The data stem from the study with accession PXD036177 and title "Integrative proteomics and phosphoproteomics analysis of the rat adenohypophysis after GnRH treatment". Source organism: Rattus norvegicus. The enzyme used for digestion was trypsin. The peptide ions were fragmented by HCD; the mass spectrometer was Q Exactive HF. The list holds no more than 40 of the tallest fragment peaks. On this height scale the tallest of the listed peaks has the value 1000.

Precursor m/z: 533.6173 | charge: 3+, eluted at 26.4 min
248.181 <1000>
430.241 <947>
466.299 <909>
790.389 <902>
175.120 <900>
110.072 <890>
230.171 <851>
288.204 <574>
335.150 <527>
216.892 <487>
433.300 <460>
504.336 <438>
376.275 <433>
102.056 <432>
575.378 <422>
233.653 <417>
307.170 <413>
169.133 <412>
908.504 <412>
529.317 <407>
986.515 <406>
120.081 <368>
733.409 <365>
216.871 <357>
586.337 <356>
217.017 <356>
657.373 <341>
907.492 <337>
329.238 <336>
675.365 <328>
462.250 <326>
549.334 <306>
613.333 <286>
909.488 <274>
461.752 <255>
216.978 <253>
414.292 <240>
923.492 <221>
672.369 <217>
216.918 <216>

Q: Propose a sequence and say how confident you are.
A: [TMT6plex]-VHM[Oxidation]PVDC[Carbamidomethyl]INIR
Probability correct: 99%
Also possible: none close

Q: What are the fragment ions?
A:
110.072	Imm-H
175.120	y1
230.171	intact tag
233.653	b2(2+)
288.204	y2
307.170	b3(2+)
329.238	b1
466.299	b2
549.334	b3-64
613.333	b3
675.365	y5
790.389	y6
986.515	y8